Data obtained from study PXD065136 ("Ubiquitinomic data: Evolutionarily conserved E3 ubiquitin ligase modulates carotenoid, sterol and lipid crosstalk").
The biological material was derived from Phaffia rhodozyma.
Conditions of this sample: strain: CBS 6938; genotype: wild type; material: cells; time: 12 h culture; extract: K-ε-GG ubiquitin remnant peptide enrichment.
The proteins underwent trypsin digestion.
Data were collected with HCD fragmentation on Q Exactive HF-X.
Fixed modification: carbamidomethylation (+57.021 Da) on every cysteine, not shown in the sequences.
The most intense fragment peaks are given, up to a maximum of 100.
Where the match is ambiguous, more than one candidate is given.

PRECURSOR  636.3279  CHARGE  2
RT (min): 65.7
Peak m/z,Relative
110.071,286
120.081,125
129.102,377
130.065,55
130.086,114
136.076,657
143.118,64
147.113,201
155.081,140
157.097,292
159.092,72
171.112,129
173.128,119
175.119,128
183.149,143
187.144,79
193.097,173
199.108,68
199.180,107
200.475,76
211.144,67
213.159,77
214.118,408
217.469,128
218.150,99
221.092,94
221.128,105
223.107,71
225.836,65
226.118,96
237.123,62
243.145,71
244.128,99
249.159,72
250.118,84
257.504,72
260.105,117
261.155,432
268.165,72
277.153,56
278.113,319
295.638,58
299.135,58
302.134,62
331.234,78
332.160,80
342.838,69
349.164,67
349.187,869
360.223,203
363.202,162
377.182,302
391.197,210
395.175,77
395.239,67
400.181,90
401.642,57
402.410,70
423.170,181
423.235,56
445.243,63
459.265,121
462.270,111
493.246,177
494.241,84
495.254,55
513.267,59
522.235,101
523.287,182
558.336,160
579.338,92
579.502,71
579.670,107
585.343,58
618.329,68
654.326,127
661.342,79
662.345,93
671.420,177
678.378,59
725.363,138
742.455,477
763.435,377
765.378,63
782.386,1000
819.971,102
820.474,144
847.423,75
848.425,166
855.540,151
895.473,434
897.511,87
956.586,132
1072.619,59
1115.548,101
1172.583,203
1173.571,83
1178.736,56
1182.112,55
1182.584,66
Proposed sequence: VGGYIGAMYVNK (confidence 0.99)
Mods: none
Elemental formula: C58H90N14O16S
Monoisotopic mass: 1270.6380 Da
Mass error: +2.6 ppm
Explained intensity: 48%
Backbone bonds with an ion: 11 of 11
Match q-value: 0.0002
Fragment assignments:
147.113  y1
261.155  y2
360.223  y3
523.287  y4
654.326  y5
725.363  y6
782.386  y7
895.473  y8
1115.548  y10
1172.583  y11
157.097  b2
214.118  b3
377.182  b4
618.329  b7
130.086  y1-NH3
243.145  y2-H2O
244.128  y2-NH3
129.102  a2
349.187  a4
260.105  internal GAM
278.113  internal GGY
391.197  internal GGYI
423.170  internal GAMY
136.076  imm Y
Probable second peptide in the scan: TGGTTIALVGQVR (2+), giving y1 175.119, y4 459.265, y5 558.336, y6 671.420, y7 742.455, y8 855.540, y9 956.586